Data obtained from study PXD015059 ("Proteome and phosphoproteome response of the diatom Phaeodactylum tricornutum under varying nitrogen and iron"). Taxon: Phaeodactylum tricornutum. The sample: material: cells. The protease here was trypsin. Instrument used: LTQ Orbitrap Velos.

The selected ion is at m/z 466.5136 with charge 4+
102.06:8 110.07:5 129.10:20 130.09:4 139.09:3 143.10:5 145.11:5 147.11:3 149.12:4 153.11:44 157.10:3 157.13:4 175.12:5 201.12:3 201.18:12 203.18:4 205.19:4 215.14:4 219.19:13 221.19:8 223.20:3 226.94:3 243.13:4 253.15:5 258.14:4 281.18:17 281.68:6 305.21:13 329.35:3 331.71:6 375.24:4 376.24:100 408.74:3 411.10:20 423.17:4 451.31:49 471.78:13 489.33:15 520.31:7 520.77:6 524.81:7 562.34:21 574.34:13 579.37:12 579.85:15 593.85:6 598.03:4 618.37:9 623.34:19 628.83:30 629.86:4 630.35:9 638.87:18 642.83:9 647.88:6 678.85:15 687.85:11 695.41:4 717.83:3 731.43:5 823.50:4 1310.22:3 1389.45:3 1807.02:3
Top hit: (+304.21)-AIEVRS(+79.97)PFQK(+304.21)
Conf.: very high, 99%
Lower-ranked matches: none close
PTMs: an iTRAQ 8-plex tag on the N-terminus, phosphorylation on S6 and an iTRAQ 8-plex tag on K10 | Mass error: -1.3 ppm | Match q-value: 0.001 | Source protein: Endonuclease/exonuclease/phosphatase domain-containing protein (PTTT1_LOCUS54426, A0A8J9XAM2) | Taxon: Phaeodactylum tricornutum | Measured neutral mass: 1862.025 Da
Marked peaks: 451.31 is y1, 579.37 is y2, 823.50 is y4, 623.34 is y7^2, 687.85 is y8^2, 376.24 is b1, 489.33 is b2, 618.37 is b3, 520.77 is b6^2, 642.83 is b8^2, 562.34 is y2-NH3, 281.68 is y2-NH3^2, 524.81 is y6-H3PO4^2, 574.34 is y7-H3PO4^2, 638.87 is y8-H3PO4^2, 678.85 is y8-H2O^2, 695.41 is y9-H3PO4^2, 471.78 is b6-H3PO4^2, 520.31 is b7-H3PO4^2, 593.85 is b8-H3PO4^2, 102.06 is immonium E, 305.21 is whole tag